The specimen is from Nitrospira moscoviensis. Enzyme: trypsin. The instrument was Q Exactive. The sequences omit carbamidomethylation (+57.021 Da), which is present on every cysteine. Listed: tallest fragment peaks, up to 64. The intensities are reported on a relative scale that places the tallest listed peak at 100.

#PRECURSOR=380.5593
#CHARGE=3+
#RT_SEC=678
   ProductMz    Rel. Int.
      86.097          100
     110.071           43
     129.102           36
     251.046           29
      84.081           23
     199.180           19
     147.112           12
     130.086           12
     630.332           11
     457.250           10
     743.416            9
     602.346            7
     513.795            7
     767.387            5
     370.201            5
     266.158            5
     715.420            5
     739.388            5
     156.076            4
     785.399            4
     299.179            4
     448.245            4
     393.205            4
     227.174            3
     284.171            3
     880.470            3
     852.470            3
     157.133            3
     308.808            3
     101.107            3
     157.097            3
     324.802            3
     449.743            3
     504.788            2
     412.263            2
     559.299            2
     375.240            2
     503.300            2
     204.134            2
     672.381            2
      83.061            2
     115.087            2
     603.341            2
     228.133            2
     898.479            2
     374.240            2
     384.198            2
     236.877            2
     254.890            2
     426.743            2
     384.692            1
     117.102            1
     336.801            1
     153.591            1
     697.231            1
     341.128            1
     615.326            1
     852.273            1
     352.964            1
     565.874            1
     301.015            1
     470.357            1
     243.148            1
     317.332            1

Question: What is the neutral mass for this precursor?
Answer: Subtract 1.00728 from the m/z and multiply the result by 3: 1138.656 Da.

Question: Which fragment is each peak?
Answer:
147.112: y(1) +K
284.171: y(2) +H
615.326: y(5) +PYA
457.250: y(8)²⁺ +AAR
513.795: y(9)²⁺ +L
227.174: b(2) +IL
129.102: y(1)-H2O
130.086: y(1)-NH3
266.158: y(2)-H2O
199.180: a(2)
299.179: internal-AAR
412.263: internal-LAAR
84.081: immonium K-NH3
86.097: immonium L/I
101.107: immonium K
110.071: immonium H

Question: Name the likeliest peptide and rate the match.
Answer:
1. ILAARPYAHK: confident

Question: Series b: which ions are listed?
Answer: b2.

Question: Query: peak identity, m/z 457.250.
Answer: The signal at m/z 457.250 is annotated y(8)²⁺: the last 8 residues (AARPYAHK), charge 2+.

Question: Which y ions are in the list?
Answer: y1, y2, y5, y8 and y9.

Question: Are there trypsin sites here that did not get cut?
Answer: It has none.